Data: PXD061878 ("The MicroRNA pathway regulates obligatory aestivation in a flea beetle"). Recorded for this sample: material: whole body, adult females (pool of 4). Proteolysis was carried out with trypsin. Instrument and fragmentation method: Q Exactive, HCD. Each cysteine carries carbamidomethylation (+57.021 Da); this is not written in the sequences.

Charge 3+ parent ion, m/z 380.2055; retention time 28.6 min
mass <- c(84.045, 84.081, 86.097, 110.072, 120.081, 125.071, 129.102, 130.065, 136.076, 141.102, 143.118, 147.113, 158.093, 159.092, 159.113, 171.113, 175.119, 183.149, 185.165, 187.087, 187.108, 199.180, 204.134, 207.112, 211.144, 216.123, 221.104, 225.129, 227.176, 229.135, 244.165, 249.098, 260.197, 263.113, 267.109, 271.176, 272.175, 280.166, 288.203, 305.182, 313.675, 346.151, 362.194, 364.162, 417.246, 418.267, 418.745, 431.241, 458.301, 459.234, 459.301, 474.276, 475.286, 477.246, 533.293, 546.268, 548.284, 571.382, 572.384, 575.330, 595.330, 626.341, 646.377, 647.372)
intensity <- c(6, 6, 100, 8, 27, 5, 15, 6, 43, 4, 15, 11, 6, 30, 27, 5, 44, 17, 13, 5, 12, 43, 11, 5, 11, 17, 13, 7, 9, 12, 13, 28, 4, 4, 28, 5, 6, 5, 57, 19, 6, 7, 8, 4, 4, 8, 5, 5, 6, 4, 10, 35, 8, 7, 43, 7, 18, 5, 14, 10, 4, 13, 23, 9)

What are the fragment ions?
175.119  y1
288.203  y2
575.330  y4
267.109  b2
364.162  b3
477.246  b4
158.093  y1-NH3
271.176  y2-NH3
229.135  y3-NH3 2+
249.098  b2-H2O
346.151  b3-H2O
459.234  b4-H2O
546.268  b5-H2O
183.149  int(PL-CO)
211.144  int(PL)
84.045  immonium E-H2O
86.097  immonium L/I
110.072  immonium H
159.092  immonium W

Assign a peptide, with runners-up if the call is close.
EHPLSTWIR
Confidence: very strong, 99%

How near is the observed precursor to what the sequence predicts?
The calculated m/z is 380.2050, so the error is +1.4 ppm.